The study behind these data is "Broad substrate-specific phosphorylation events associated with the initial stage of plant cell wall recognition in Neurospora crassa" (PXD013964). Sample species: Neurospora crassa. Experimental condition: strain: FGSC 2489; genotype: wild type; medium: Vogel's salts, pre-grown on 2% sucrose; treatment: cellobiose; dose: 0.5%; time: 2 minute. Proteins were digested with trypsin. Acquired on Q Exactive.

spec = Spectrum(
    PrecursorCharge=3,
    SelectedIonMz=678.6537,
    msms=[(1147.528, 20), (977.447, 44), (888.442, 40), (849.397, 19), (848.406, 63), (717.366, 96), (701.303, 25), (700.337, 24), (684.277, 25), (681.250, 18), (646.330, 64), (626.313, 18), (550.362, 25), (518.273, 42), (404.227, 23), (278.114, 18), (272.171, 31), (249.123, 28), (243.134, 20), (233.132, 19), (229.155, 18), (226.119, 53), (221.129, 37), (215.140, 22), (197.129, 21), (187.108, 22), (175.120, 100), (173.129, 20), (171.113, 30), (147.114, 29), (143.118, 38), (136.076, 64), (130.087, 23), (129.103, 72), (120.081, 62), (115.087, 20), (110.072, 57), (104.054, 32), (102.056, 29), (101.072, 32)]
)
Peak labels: no ion series assigned
Top hit: not identified
Observed mass: 2032.939 Da